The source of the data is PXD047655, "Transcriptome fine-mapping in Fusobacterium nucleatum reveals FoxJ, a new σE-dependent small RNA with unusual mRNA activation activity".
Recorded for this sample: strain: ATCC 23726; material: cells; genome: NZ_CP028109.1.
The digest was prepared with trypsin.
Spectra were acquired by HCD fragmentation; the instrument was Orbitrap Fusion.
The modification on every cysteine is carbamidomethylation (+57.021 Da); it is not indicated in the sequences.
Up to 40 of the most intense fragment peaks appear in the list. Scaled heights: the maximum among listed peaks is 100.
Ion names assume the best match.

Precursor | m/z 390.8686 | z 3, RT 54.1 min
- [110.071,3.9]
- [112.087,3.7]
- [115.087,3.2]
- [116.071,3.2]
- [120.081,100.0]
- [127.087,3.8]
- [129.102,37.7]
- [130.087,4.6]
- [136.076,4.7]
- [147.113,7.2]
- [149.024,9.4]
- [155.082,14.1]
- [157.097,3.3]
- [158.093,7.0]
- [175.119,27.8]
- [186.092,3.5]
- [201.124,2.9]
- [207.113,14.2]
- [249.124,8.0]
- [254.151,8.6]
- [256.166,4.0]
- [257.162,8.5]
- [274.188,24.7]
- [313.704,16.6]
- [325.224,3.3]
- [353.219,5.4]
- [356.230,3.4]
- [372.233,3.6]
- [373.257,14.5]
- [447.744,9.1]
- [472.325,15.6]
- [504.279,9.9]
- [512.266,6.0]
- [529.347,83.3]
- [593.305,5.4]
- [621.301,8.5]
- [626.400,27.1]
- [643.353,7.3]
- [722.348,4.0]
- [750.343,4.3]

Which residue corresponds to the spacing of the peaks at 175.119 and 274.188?
Observed 99.069, residue mass 99.068, matched to valine (V).

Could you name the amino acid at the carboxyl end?
That is arginine (R).

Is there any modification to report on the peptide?
None to report.

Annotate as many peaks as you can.
175.119: y(1) +R
274.188: y(2) +V
504.279: y(4) +TE
447.744: y(7) 2+ +SFR
512.266: y(8) 2+ +E
158.093: y(1)-NH3
257.162: y(2)-NH3
643.353: y(5)-NH3
249.124: a(2)
112.087: R-NH3 immonium
120.081: F immonium

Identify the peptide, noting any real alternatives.
FESFRTEVR
ID confidence: high, 99%
Likely also present: GVPGVVVR/2 at m/z 391.75, with b(2) 157.097, b(3) 254.151, y(3) 373.257, y(4) 472.325, y(5) 529.347, y(6) 626.400